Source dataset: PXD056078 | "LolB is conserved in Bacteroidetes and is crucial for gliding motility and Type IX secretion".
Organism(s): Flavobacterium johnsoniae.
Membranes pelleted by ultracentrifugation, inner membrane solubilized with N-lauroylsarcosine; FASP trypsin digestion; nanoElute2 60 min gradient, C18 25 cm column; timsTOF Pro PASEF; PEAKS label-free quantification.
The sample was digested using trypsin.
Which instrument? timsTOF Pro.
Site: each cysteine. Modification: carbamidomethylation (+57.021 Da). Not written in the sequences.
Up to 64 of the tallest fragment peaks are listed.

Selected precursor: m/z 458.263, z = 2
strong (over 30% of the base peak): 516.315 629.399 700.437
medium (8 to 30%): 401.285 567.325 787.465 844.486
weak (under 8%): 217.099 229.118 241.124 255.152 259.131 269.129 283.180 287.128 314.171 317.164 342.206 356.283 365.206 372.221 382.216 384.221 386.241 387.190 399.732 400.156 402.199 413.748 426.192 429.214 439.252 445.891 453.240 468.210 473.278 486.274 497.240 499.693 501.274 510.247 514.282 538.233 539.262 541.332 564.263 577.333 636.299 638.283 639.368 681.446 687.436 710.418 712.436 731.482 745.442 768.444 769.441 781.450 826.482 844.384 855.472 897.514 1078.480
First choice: AGSALN[Deamidated]LLR
Estimated confidence: confident, 99%
Elemental formula: C39H70N12O13 | Calculated monoisotopic mass: 914.5185 Da | Share of listed intensity explained: 70% | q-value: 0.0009 | Stretches of unproven order: L7-R9
Annotated peaks: 401.285 [y3], 516.315 [y4], 629.399 [y5], 700.437 [y6], 787.465 [y7], 844.486 [y8], 342.206 [y6-NH3++], 826.482 [y8-H2O], 413.748 [y8-H2O++], 269.129 [b4-H2O], 497.240 [b6-H2O], 229.118 [LN[Deamidated] internal], 387.190 [SALN[Deamidated] internal]